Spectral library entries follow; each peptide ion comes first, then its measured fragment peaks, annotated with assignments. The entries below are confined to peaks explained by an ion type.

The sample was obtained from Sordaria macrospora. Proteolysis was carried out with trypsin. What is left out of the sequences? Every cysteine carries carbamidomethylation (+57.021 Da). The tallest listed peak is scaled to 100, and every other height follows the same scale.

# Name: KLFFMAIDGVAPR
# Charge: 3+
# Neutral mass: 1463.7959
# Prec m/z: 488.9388
|m/z|Rel. Int.|annotation|
|---:|---:|---:|
|104.053|10|imm. M|
|112.087|1|imm. R-NH3|
|120.081|17|imm. F|
|145.061|1|DG-CO internal|
|157.134|7|AI-CO internal|
|158.092|3|y1-NH3|
|173.056|4|DG internal|
|175.119|21|y1|
|185.128|3|AI internal|
|201.123|2|ID-CO internal|
|203.085|2|MA internal|
|229.117|7|ID internal|
|233.165|1|LF-CO internal|
|242.185|2|b2|
|255.145|21|y2-NH3|
|261.160|2|LF internal|
|267.148|4|FF-CO internal|
|272.124|4|DGV internal|
|272.172|16|y2|
|279.115|2|FM internal|
|295.144|8|FF internal|
|300.155|1|AID internal|
|326.182|6|y3-NH3|
|343.208|59|y3|
|350.153|3|FMA internal|
|371.243|4|b3-H2O|
|389.253|4|b3|
|408.228|4|LFF internal|
|426.184|8|FFM internal|
|442.278|18|y4|
|463.234|1|FMAI internal|
|497.219|9|FFMA internal|
|499.299|80|y5|
|508.328|1|a4|
|536.323|14|b4|
|596.315|14|y6-H2O|
|614.324|100|y6|
|639.373|2|a5|
|667.366|19|b5|
|709.395|3|y7-H2O|
|710.401|14|a6|
|720.395|3|b6-H2O|
|727.414|7|y7|
|738.402|44|b6|
|780.436|3|y8-H2O|
|798.441|6|y8|
|851.482|3|b7|
|1023.539|1|b9|
$$$$
Confidence: 0.99

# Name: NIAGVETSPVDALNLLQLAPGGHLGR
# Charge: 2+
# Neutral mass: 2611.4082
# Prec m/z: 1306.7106
|m/z|Rel. Int.|annotation|
|---:|---:|---:|
|200.139|9|a2|
|228.134|11|b2|
|232.140|6|y2|
|282.181|1|LAP internal|
|299.172|5|b3|
|312.154|2|PVD internal|
|339.167|2|b4-NH3|
|345.224|5|y3|
|356.193|10|b4|
|357.176|3|AGVE internal|
|383.194|1|PVDA internal|
|399.188|1|SPVD internal|
|410.242|2|QLAP internal|
|427.265|5|a5|
|438.239|2|b5-NH3|
|455.261|6|b5|
|482.286|3|y4|
|539.294|2|y5|
|556.310|2|a6|
|567.278|2|b6-NH3|
|584.307|5|b6|
|596.324|3|y6|
|610.319|2|PVDALN internal|
|667.338|2|b7-H2O|
|668.328|3|b7-NH3|
|676.356|3|y7-NH3|
|685.351|4|b7|
|693.379|100|y7|
|747.398|2|y8-NH3|
|754.375|4|b8-H2O|
|755.359|3|b8-NH3|
|764.415|43|y8|
|772.382|3|b8|
|877.500|21|y9|
|988.535|4|y10-NH3|
|1005.556|26|y10|
|1083.544|3|b11|
|1118.645|19|y11|
|1136.560|2|b12-H2O|
|1154.579|2|b12|
|1231.734|9|y12|
|1249.649|1|b13-H2O|
|1267.646|3|b13|
|1328.748|1|y13-NH3|
|1345.768|19|y13|
|1381.713|1|b14|
|1458.858|6|y14|
|1459.851|9|y14 M+1|
|1477.772|2|b15-NH3|
|1494.786|2|b15|
|1529.885|23|y15|
|1607.857|1|b16|
|1644.911|12|y16|
|1743.965|1|y17|
|1824.003|5|y18-NH3|
|1841.042|54|y18|
|1848.979|2|b18|
|1920.015|3|b19|
|1928.070|17|y19|
|2011.085|1|y20-H2O|
|2029.117|19|y20|
|2140.113|3|y21-H2O|
|2158.141|13|y21|
|2314.260|4|y23|
|2381.281|1|b24|
|2385.270|2|y24|
$$$$
Confidence: 0.99

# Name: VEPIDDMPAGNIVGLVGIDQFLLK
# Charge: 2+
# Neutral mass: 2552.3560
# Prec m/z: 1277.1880
|m/z|Rel. Int.|annotation|
|---:|---:|---:|
|201.121|3|a2|
|211.144|10|PI internal|
|229.117|7|b2|
|260.196|9|y2|
|326.171|29|b3|
|340.162|4|PAGN internal|
|362.100|3|DDM internal|
|373.279|5|y3|
|441.199|43|PIDD internal|
|453.241|6|PAGNI internal|
|475.184|3|IDDM internal|
|520.347|4|y4|
|572.236|20|PIDDM internal|
|648.406|10|y5|
|651.300|4|b6-H2O|
|669.289|3|PIDDMP internal|
|763.425|16|y6|
|800.346|9|b7|
|933.538|60|y8|
|1032.603|23|y9|
|1145.696|5|y10|
|1202.711|67|y11|
|1301.770|32|y12|
|1302.784|35|y12 M+1|
|1754.030|55|y17|
|1755.022|100|y17 M+1|
$$$$
Confidence: 0.99

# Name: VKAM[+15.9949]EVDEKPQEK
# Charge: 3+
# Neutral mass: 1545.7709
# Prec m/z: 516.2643
|m/z|Rel. Int.|annotation|
|---:|---:|---:|
|129.102|100|y1-H2O|
|130.087|3|y1-NH3|
|147.112|3|y1|
|228.169|3|b2|
|258.145|3|y2-H2O|
|276.155|3|y2|
|501.266|42|y4|
|758.402|5|y6|
|873.424|15|y7|
|1271.619|6|b11|
$$$$
Confidence: 0.99